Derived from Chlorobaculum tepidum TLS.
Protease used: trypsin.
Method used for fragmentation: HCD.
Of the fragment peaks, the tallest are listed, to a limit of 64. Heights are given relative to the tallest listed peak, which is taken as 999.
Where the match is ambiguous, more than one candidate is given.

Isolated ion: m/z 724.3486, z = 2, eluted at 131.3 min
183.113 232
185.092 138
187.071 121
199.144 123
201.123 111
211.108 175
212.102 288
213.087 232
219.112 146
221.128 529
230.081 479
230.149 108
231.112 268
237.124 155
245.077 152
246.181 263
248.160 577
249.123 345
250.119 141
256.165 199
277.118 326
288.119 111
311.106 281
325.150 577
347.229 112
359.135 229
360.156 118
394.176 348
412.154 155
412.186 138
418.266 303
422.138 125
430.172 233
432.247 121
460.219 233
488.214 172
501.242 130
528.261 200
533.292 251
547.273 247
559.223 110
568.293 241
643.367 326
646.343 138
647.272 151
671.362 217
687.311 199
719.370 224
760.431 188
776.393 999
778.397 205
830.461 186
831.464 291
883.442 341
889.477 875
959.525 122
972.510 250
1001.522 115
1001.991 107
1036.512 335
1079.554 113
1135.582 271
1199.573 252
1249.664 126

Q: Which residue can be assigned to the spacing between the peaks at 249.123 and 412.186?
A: Gap of 163.063 observed, consistent with residue mass 163.063 for tyrosine (Y).

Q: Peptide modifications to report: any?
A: Yep: oxidation on M4.

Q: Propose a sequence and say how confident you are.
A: FTYM(ox)LGWDAVTK, probability 0.99

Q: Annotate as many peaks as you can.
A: {"a2": 221.128, "y2-H2O": 230.149, "b2-H2O": 231.112, "y2": 248.160, "b2": 249.123, "y3": 347.229, "internal GWD": 359.135, "b3-H2O": 394.176, "internal TYM(ox)": 412.154, "b3": 412.186, "y4": 418.266, "internal GWDA": 430.172, "y5": 533.292, "b4": 559.223, "y6": 719.370, "y7": 776.393, "y8": 889.477, "y9-CH4SO": 972.510, "y9": 1036.512, "y10-CH4SO": 1135.582, "y10": 1199.573}

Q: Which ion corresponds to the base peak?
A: The signal at m/z 776.393 corresponds to y7, namely the last 7 residues (GWDAVTK), charge 1+.

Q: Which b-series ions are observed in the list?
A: b2, b3 and b4.

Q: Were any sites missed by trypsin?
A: Count: 0.